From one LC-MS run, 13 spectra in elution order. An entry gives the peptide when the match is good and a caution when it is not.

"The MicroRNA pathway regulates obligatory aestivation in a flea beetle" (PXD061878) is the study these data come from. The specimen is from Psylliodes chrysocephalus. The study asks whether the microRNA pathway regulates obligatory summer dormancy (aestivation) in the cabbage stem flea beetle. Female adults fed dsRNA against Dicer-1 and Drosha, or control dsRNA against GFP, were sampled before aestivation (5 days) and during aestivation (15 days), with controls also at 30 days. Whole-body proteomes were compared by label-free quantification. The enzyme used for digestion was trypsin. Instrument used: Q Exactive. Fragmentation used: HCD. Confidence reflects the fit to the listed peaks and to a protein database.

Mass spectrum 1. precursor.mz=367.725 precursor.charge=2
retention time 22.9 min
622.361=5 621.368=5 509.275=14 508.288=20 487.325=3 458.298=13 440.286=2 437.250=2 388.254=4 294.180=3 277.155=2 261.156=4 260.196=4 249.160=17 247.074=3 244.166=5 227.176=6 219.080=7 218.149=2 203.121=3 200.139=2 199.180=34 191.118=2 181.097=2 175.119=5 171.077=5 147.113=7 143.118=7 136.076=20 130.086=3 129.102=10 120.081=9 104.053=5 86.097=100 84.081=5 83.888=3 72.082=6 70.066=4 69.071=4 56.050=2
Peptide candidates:
1) KGGKTNK isolated at M+2 (15%)
2) KNKTGGK isolated at M+2 (10%)
Neutral mass: 733.435 Da (M+2 peak)
Fragment matches for the first candidate:
K-NH3 immonium 84.08
y1-H2O 129.10
y1-NH3 130.09
y1 147.11
y2 261.16

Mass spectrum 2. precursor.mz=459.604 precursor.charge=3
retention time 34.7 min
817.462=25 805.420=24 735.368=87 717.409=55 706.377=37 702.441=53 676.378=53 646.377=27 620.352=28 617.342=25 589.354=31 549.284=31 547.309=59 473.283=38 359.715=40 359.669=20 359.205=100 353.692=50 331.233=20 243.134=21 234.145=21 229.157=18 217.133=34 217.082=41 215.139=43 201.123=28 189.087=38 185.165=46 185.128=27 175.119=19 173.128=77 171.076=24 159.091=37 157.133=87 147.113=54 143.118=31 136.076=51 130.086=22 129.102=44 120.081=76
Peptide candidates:
1) KQVFNLVTEGIK isolated at M+1 (90%)
Calculated mass: 1374.7871 Da
Protein match: Fatty acid synthase (PSYICH_LOCUS15116, A0A9P0DBQ1)
Neutral mass: 1375.790 Da (M+1 peak)
Fragment matches:
b2-H2O++ 120.08
y1-H2O 129.10
y1-NH3 130.09
y1 147.11
y5 547.31
b5 617.34
y6 646.38

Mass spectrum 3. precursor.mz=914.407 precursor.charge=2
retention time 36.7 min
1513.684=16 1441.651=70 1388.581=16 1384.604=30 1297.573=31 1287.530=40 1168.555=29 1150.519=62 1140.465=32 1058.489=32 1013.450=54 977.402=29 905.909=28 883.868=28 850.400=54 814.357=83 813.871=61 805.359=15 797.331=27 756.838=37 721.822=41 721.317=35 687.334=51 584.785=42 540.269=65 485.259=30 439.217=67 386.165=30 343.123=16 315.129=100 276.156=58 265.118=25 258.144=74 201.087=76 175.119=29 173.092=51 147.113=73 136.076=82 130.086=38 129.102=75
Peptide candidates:
1) AENAGSFHYYFTYEK isolated at M+1 (99%)
Calculated mass: 1825.7948 Da
Protein match: 4-alpha-glucanotransferase (PSYICH_LOCUS3778, A0A9P0G975)
Neutral mass: 1826.799 Da (M+1 peak)
Fragment matches:
y1-H2O 129.10
y1-NH3 130.09
Y immonium 136.08
y1 147.11
a2 173.09
b2 201.09
y2-H2O 258.14
int TY 265.12
y2 276.16
b3 315.13
b4 386.17
y3 439.22
y4 540.27
y5 687.33
y11++ 721.32
y11++ isotope 721.82
y12++ 756.84
b8-NH3 797.33
y13-NH3++ 805.36
y13++ 813.87
b8 814.36
y6 850.40
b9 977.40
y7 1013.45
b10 1140.47
y8 1150.52
b11 1287.53
y9 1297.57
y10 1384.60
b12 1388.58
y11 1441.65

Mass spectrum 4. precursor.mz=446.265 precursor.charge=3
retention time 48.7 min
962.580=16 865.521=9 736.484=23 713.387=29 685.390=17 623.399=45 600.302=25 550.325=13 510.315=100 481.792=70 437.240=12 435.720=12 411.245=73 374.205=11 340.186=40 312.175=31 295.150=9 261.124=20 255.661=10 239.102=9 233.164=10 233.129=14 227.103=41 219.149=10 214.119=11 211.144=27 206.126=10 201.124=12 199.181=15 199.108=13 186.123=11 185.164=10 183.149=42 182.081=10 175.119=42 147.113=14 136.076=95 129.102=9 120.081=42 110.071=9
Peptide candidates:
1) YPLPEIIVVHR isolated at M+1 (99%)
Calculated mass: 1334.7711 Da
Protein match: Isoleucine--tRNA ligase, cytoplasmic (PSYICH_LOCUS5470, A0A9P0CJN0)
Neutral mass: 1335.773 Da (M+1 peak)
Fragment matches:
H immonium 110.07
Y immonium 136.08
y1 175.12
int PL-CO 183.15
int PE-CO 199.11
y3++ 206.13
int PL 211.14
int PE 227.10
a2 233.13
y4++ 255.66
b2 261.12
y2-NH3 295.15
y2 312.18
int LPE 340.19
b3 374.21
y3 411.25
int PLPE 437.24
y8++ 481.79
y4 510.32
int PLPEI 550.33
b5 600.30
y5 623.40
a6 685.39
b6 713.39
y6 736.48
y7 865.52
y8 962.58

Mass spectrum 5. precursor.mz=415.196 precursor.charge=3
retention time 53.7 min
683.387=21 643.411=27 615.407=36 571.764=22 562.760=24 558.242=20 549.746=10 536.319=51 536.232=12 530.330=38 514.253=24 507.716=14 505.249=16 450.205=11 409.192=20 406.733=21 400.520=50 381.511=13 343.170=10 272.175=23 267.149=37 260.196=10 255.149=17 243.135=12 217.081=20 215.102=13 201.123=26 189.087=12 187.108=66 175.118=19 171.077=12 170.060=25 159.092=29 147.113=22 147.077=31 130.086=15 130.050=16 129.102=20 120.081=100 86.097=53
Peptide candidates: unassigned
Neutral mass: 1242.566 Da

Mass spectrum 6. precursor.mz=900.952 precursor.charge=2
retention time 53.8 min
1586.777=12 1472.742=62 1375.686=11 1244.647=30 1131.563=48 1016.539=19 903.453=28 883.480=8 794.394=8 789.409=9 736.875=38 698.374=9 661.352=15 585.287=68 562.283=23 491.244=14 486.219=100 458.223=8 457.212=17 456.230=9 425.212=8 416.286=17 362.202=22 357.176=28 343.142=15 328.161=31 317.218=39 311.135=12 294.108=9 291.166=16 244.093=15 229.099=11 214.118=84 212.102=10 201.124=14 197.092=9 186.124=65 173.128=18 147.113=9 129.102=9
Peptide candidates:
1) NVNPMLDLNQVAEAGSK isolated at M+1 (99%)
Calculated mass: 1798.8883 Da
Protein match: Eukaryotic translation initiation factor 3 subunit F (PSYICH_LOCUS5008, A0A9P0GBX3)
Neutral mass: 1799.889 Da (M+1 peak)
Fragment matches:
y1-H2O 129.10
y1 147.11
a2 186.12
b2-NH3 197.09
int NP 212.10
b2 214.12
int PM 229.10
y3 291.17
b3-NH3 311.14
b3 328.16
int NPM 343.14
y4 362.20
b4 425.21
int NPML 456.23
int PMLD 457.21
y5 491.24
y6 562.28
y7 661.35
y14++ 736.88
y8 789.41
y9 903.45
y10 1016.54
y11 1131.56
y12 1244.65
y13 1375.69
y14 1472.74
y15 1586.78

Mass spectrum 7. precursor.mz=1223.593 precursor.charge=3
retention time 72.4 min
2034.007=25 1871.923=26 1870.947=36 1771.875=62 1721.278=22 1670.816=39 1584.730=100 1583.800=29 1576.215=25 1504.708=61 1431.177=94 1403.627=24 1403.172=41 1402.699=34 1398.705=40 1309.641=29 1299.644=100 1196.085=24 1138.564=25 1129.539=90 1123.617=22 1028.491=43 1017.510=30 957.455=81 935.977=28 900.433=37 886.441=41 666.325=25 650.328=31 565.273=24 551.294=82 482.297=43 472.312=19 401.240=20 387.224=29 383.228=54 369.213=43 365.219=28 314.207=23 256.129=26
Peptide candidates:
1) IISSVC[Carbamidomethyl]FGGENLDELYVTSGQVGITAGPHDGATFR isolated at M+1 (99%)
Calculated mass: 3666.7624 Da
Protein match: Regucalcin (PSYICH_LOCUS7004, A0A9P0CTA7)
Neutral mass: 3667.757 Da (M+1 peak)
Fragment matches:
b3 314.21
b4-H2O 383.23
int ISSV 387.22
b4 401.24
b5-H2O 482.30
y5 551.29
y11++ 565.27
y13++ 650.33
y6 666.33
y18++ 886.44
y8 900.43
y19++ 935.98
y9 957.46
y20++ 1017.51
y10 1028.49
y11 1129.54
y22++ 1138.56
y23++ 1196.09
y13 1299.64
y25++ 1309.64
y14 1398.71
y27++ 1402.70
y28++ 1431.18
y29++ 1504.71
y30-NH3++ 1576.22
y16 1583.80
y30++ 1584.73
y17 1670.82
y33++ 1721.28
y18 1771.88
y19 1870.95
y20 2034.01

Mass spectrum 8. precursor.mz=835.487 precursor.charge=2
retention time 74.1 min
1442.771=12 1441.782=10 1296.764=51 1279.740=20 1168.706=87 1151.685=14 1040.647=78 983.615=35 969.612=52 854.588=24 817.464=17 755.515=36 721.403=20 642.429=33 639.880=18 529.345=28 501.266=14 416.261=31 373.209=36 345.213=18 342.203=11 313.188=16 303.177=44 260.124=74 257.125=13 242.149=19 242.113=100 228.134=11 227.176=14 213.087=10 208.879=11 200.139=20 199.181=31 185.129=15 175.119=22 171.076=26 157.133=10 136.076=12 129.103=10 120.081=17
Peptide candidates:
1) STALQQADVILLLGAR isolated at M+1 (99%)
Calculated mass: 1667.9570 Da
Protein match: 2-hydroxyacyl-CoA lyase (PSYICH_LOCUS10580, A0A9P0D4C9)
Neutral mass: 1668.959 Da (M+1 peak)
Fragment matches:
int AL-CO 157.13
b2-H2O 171.08
y1 175.12
int AL 185.13
int IL-CO 199.18
int IL 227.18
b3-H2O 242.11
int LQ 242.15
int QQ 257.13
b3 260.12
y3 303.18
int ALQ 313.19
a4 345.21
b4 373.21
y4 416.26
b5 501.27
y5 529.35
y12-H2O++ 639.88
y6 642.43
y7 755.52
y8 854.59
y9 969.61
y10 1040.65
y11-NH3 1151.69
y11 1168.71
y12-NH3 1279.74
y12 1296.76

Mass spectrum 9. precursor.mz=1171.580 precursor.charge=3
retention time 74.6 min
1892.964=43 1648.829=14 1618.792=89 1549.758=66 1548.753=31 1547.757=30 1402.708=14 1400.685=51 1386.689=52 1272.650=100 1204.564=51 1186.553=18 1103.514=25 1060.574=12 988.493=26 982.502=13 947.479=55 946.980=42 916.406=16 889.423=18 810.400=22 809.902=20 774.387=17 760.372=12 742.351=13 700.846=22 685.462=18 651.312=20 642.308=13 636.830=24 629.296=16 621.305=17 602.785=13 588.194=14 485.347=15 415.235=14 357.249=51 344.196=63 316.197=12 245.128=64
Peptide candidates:
1) VVEGYGHFVDTPVFAPFVYNPDEMDSLKPIK isolated at M+2 (99%)
Calculated mass: 3509.7217 Da
Protein match: dihydropyrimidinase (PSYICH_LOCUS6754, A0A9P0CP27)
Neutral mass: 3511.718 Da (M+2 peak)
Fragment matches:
int PF 245.13
int PVF 344.20
y3 357.25
int PVFA 415.24
y4 485.35
int PDEMD 588.19
b11++ 602.79
int PFVYN 621.31
y11++ 636.83
b12-H2O++ 642.31
b12++ 651.31
y6 685.46
b13++ 700.85
b7 742.35
b14++ 774.39
b15++ 809.90
b15++ isotope 810.40
b8 889.42
y16++ 946.98
y16++ isotope 947.48
y17++ 982.50
b9 988.49
y9 1060.57
b10 1103.51
b11-H2O 1186.55
b11 1204.56
y11 1272.65
y12 1386.69
b13 1400.69
b14 1547.76
b14 isotope 1548.75
y13 1549.76
b15 1618.79
y14 1648.83
y16 1892.96

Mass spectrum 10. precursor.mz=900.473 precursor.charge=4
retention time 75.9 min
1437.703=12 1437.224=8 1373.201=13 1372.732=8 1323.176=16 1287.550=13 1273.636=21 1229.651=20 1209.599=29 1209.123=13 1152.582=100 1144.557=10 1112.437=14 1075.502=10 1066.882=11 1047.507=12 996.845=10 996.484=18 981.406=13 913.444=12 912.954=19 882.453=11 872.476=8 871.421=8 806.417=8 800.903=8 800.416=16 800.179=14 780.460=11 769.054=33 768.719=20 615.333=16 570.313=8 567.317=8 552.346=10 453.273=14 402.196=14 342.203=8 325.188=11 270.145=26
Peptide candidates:
1) STVNPILEVVEIPIANHFEEHPPKDDFELLR isolated at M+1 (90%)
Calculated mass: 3596.8515 Da
Protein match: Uncharacterized protein (PSYICH_LOCUS11264, A0A9P0D387)
Neutral mass: 3597.863 Da (M+1 peak)
Fragment matches:
b3-H2O 270.15
int NPI 325.19
int LEV 342.20
b4 402.20
int PILE 453.27
y10++ 615.33
y19+++ 768.72
y19+++ isotope 769.05
y20+++ 806.42
y22+++ 882.45
y17++ 1047.51
y19++ 1152.58
y20++ 1209.12
y10 1229.65
y21++ 1273.64
y22++ 1323.18
y23++ 1372.73
y24++ 1437.22

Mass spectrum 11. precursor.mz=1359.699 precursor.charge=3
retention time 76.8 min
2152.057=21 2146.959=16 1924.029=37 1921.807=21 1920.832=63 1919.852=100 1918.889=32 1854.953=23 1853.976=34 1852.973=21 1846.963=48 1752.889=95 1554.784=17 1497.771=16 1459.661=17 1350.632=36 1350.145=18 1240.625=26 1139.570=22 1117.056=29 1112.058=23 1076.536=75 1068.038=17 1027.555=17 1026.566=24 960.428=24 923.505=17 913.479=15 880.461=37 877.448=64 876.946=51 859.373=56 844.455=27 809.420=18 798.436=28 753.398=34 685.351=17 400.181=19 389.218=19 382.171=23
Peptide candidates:
1) FGIALDQVSIKPSYSFVAPNSTPTGGSLTSEAVC[Carbamidomethyl]YAVIK isolated at M+2 (90%)
Calculated mass: 4074.0660 Da
Protein match: Indole-3-acetaldehyde oxidase (PSYICH_LOCUS2280, A0A9P0CKE7)
Neutral mass: 4076.075 Da (M+2 peak)
Fragment matches:
b4 389.22
int PNST 400.18
y6 753.40
b8 844.46
y17++ 876.95
y17++ isotope 877.45
b9-H2O 913.48
y8 923.51
b10-H2O 1026.57
b10-NH3 1027.56
y21++ 1076.54
y22++ 1112.06
y10 1139.57
y11 1240.63
y14 1497.77
y15 1554.78
y17 1752.89
b17 1852.97
b17 isotope 1853.98
b18 1924.03
y21 2152.06

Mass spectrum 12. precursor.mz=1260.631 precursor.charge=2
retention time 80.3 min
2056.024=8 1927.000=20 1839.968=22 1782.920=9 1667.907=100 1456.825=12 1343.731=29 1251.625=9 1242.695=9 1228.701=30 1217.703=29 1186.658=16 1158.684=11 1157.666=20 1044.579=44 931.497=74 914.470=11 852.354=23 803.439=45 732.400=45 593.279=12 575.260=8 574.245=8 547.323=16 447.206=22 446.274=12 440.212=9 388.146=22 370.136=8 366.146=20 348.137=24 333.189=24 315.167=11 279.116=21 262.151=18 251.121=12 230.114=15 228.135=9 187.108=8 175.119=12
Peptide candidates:
1) FMSVQSGDPNLDALIQAGQTLASR isolated at M+1 (99%)
Calculated mass: 2518.2486 Da
Protein match: SGTA homodimerisation domain-containing protein (PSYICH_LOCUS4589, A0A9P0G5Y2)
Neutral mass: 2519.247 Da (M+1 peak)
Fragment matches:
y1 175.12
int SV 187.11
int VQ 228.14
int QT 230.11
a2 251.12
y2 262.15
b2 279.12
int SVQ 315.17
y3 333.19
b3-H2O 348.14
b3 366.15
int QSGD 388.15
int DPNL 440.21
y4 446.27
b4-H2O 447.21
y5 547.32
b5-H2O 575.26
b5 593.28
y7 732.40
y8 803.44
b8 852.35
y9-NH3 914.47
y9 931.50
y10 1044.58
y11 1157.67
y12 1228.70
p-NH3++ 1251.63
y13 1343.73
y14 1456.83
y16 1667.91
y17 1782.92
y18 1839.97
y19 1927.00

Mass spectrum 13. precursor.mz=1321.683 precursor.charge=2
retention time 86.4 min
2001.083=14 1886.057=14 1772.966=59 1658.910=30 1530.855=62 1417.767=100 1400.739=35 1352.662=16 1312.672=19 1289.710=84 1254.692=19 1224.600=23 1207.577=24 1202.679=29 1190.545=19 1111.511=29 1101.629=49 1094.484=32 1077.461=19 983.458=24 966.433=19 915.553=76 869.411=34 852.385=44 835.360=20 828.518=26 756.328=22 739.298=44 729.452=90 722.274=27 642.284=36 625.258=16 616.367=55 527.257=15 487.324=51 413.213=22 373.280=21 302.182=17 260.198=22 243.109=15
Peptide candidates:
1) IGNQNDNLNQIQSTWSVLENLIK isolated at M+1 (99%)
Calculated mass: 2640.3507 Da
Protein match: GCS light chain (PSYICH_LOCUS11870, A0A9P0D6B0)
Neutral mass: 2641.351 Da (M+1 peak)
Fragment matches:
int NQ 243.11
y2 260.20
y3 373.28
b4 413.21
y4 487.32
b5 527.26
y5 616.37
b6-NH3 625.26
b6 642.28
y6 729.45
b7-NH3 739.30
b7 756.33
y7 828.52
b8-NH3 852.39
b8 869.41
y8 915.55
b9-NH3 966.43
b9 983.46
b10-NH3 1094.48
y9 1101.63
b10 1111.51
y10 1202.68
b11-NH3 1207.58
b11 1224.60
y11 1289.71
p-NH3++ 1312.67
b12 1352.66
y12-NH3 1400.74
y12 1417.77
y13 1530.86
y14 1658.91
y15 1772.97
y16 1886.06